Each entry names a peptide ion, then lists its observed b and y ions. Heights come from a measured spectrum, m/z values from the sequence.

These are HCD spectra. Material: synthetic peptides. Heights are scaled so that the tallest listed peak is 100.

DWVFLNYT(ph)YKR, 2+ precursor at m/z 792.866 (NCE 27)
moz: 302.114 height: 100 label: b2
moz: 1184.550 height: 58 label: y8
moz: 401.182 height: 57 label: b3
moz: 1037.482 height: 36 label: y7
moz: 924.398 height: 32 label: y6
moz: 642.313 height: 26 label: y9++
moz: 548.250 height: 25 label: b4
moz: 592.779 height: 25 label: y8++
moz: 1283.618 height: 14 label: y9
moz: 175.119 height: 10 label: y1
moz: 810.355 height: 9 label: y5
moz: 647.291 height: 8 label: y4
moz: 775.377 height: 8 label: b6
moz: 466.277 height: 7 label: y3
moz: 519.244 height: 7 label: y7++

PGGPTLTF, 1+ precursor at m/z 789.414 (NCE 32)
moz: 523.287 height: 100 label: b6
moz: 410.203 height: 89 label: b5
moz: 212.103 height: 52 label: b3
moz: 624.335 height: 47 label: b7
moz: 578.318 height: 42 label: y5
moz: 155.081 height: 24 label: b2
moz: 309.156 height: 23 label: b4
moz: 635.340 height: 13 label: y6
moz: 166.086 height: 11 label: y1
moz: 267.134 height: 11 label: y2

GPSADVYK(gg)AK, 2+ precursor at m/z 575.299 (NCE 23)
moz: 623.351 height: 100 label: y4
moz: 837.446 height: 87 label: y6
moz: 995.516 height: 67 label: y8
moz: 546.788 height: 53 label: y9++
moz: 722.420 height: 48 label: y5
moz: 908.484 height: 44 label: y7
moz: 242.114 height: 40 label: b3
moz: 527.246 height: 36 label: b6
moz: 155.081 height: 34 label: b2
moz: 428.178 height: 32 label: b5
moz: 460.288 height: 32 label: y3
moz: 313.151 height: 30 label: b4
moz: 218.150 height: 24 label: y2
moz: 498.261 height: 18 label: y8++
moz: 932.447 height: 17 label: b8
moz: 147.113 height: 15 label: y1
moz: 1003.484 height: 15 label: b9
moz: 690.309 height: 11 label: b7
moz: 454.745 height: 3 label: y7++
moz: 419.227 height: 1 label: y6++

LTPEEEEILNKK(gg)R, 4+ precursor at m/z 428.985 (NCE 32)
moz: 659.395 height: 100 label: y4
moz: 386.743 height: 80 label: y5++
moz: 772.479 height: 69 label: y5
moz: 215.139 height: 63 label: b2
moz: 443.285 height: 57 label: y6++
moz: 545.352 height: 37 label: y3
moz: 330.201 height: 34 label: y4++
moz: 507.806 height: 32 label: y7++
moz: 417.257 height: 29 label: y2
moz: 500.267 height: 27 label: y11+++
moz: 701.370 height: 26 label: y10++
moz: 175.119 height: 25 label: y1
moz: 572.328 height: 25 label: y8++
moz: 636.849 height: 18 label: y9++
moz: 885.563 height: 9 label: y6
moz: 273.180 height: 8 label: y3++
moz: 441.234 height: 8 label: b4
moz: 570.277 height: 8 label: b5
moz: 699.320 height: 5 label: b6
moz: 1014.605 height: 5 label: y7

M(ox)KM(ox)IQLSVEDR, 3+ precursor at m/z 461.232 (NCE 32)
moz: 605.289 height: 100 label: y5
moz: 718.373 height: 45 label: y6
moz: 419.188 height: 43 label: y3
moz: 518.257 height: 42 label: y4
moz: 175.119 height: 37 label: y1
moz: 290.146 height: 26 label: y2
moz: 536.257 height: 15 label: b4
moz: 423.173 height: 14 label: b3
moz: 664.316 height: 12 label: b5
moz: 276.138 height: 8 label: b2
moz: 332.661 height: 8 label: b5++
moz: 268.632 height: 3 label: b4++
moz: 212.090 height: 2 label: b3++
moz: 259.632 height: 2 label: y4++
moz: 480.261 height: 2 label: y8++
moz: 846.432 height: 2 label: y7
moz: 303.148 height: 1 label: y5++
moz: 482.254 height: 1 label: b8++
moz: 777.400 height: 1 label: b6

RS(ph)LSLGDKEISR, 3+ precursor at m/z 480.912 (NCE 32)
moz: 504.278 height: 100 label: y4
moz: 375.235 height: 53 label: y3
moz: 804.421 height: 29 label: y7
moz: 632.373 height: 24 label: y5
moz: 316.690 height: 22 label: y5++
moz: 175.119 height: 18 label: y1
moz: 262.151 height: 17 label: y2
moz: 402.714 height: 16 label: y7++
moz: 809.355 height: 14 label: b7
moz: 747.400 height: 13 label: y6
moz: 324.107 height: 9 label: b2
moz: 524.223 height: 9 label: b4
moz: 374.203 height: 7 label: y6++
moz: 459.256 height: 7 label: y8++
moz: 533.750 height: 7 label: b9++
moz: 694.328 height: 7 label: b6
moz: 502.772 height: 4 label: y9++
moz: 469.229 height: 3 label: b8++

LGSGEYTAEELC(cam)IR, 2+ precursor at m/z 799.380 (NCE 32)
moz: 991.488 height: 100 label: y8
moz: 890.440 height: 78 label: y7
moz: 1154.551 height: 72 label: y9
moz: 819.403 height: 47 label: y6
moz: 690.360 height: 32 label: y5
moz: 561.318 height: 25 label: y4
moz: 448.234 height: 20 label: y3
moz: 171.113 height: 16 label: b2
moz: 175.119 height: 16 label: y1
moz: 1340.615 height: 14 label: y11
moz: 1283.594 height: 12 label: y10
moz: 444.209 height: 9 label: b5
moz: 1484.669 height: 8 label: y13
moz: 258.145 height: 7 label: b3
moz: 288.203 height: 7 label: y2
moz: 1427.647 height: 6 label: y12
moz: 315.166 height: 4 label: b4
moz: 607.272 height: 3 label: b6
moz: 708.320 height: 2 label: b7

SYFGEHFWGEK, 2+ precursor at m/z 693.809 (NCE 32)
moz: 568.762 height: 100 label: y9++
moz: 251.103 height: 76 label: b2
moz: 989.448 height: 72 label: y8
moz: 1136.516 height: 67 label: y9
moz: 519.256 height: 54 label: y4
moz: 666.325 height: 46 label: y5
moz: 803.383 height: 39 label: y6
moz: 333.177 height: 37 label: y3
moz: 147.113 height: 30 label: y1
moz: 495.227 height: 26 label: y8++
moz: 650.293 height: 15 label: y10++
moz: 402.195 height: 13 label: y6++
moz: 721.294 height: 12 label: b6
moz: 868.362 height: 12 label: b7
moz: 276.155 height: 8 label: y2
moz: 398.171 height: 6 label: b3
moz: 1111.463 height: 5 label: b9
moz: 466.717 height: 4 label: y7++
moz: 1054.442 height: 4 label: b8
moz: 1240.506 height: 4 label: b10
moz: 584.235 height: 2 label: b5

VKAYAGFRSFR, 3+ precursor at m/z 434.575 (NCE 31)
moz: 537.778 height: 100 label: y9++
moz: 601.825 height: 25 label: y10++
moz: 502.259 height: 16 label: y8++
moz: 420.727 height: 4 label: y7++
moz: 175.119 height: 3 label: y1
moz: 228.171 height: 2 label: b2
moz: 409.219 height: 1 label: y3

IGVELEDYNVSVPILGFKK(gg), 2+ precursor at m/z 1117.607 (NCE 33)
moz: 916.561 height: 100 label: y7
moz: 593.341 height: 29 label: y4
moz: 1102.662 height: 28 label: y9
moz: 389.251 height: 25 label: y2
moz: 706.425 height: 23 label: y5
moz: 399.224 height: 18 label: b4
moz: 1315.773 height: 12 label: y11
moz: 1593.864 height: 10 label: y13
moz: 536.319 height: 9 label: y3
moz: 1015.630 height: 9 label: y8
moz: 1132.552 height: 9 label: b10
moz: 261.156 height: 8 label: y1
moz: 756.377 height: 7 label: b7
moz: 1478.837 height: 7 label: y12
moz: 270.181 height: 6 label: b3
moz: 1033.484 height: 6 label: b9
moz: 641.350 height: 5 label: b6
moz: 1722.906 height: 5 label: y14
moz: 919.441 height: 4 label: b8
moz: 171.113 height: 3 label: b2
moz: 512.308 height: 3 label: b5
moz: 819.509 height: 2 label: y6
moz: 1219.584 height: 2 label: b11
moz: 1835.990 height: 2 label: y15